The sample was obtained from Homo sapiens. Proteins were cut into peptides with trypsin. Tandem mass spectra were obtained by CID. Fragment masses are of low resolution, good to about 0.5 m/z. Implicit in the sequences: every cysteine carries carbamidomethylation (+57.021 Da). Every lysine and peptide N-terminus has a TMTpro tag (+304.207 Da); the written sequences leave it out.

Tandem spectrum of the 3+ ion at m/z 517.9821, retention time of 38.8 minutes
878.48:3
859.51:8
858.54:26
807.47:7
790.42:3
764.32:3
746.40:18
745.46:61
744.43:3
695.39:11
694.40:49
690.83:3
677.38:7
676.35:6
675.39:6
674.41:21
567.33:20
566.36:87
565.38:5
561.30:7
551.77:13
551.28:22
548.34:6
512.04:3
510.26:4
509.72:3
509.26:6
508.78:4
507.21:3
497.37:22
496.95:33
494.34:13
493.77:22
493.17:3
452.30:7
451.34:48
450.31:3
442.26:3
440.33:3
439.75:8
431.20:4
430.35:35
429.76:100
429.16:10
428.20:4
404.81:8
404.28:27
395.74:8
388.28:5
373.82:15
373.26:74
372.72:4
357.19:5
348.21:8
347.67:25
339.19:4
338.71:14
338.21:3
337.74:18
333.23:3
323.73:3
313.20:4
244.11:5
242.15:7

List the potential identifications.
- QQIALQDK (confidence 99%)

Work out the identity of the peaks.
429.76 [b5 2+], 566.36 [y2], 373.26 [b4 2+], 745.46 [b4], 694.40 [y3], 451.34 [y1], 404.28 [y4 2+], 858.54 [b5], 347.67 [y3 2+], 493.77 [b6 2+], 551.28 [b7 2+], 674.41 [b3], 567.33 [y2 iso1], 337.74 [b3 2+], 746.40 [b4 iso1], 695.39 [y3 iso1], 859.51 [b5 iso1], 439.75 [y5 2+], 561.30 [b2], 452.30 [y1 iso1], 807.47 [y4], 677.38 [y3-NH3], 676.35 [y3-H2O], 675.39 [b3 iso1], 548.34 [y2-H2O], 878.48 [y5]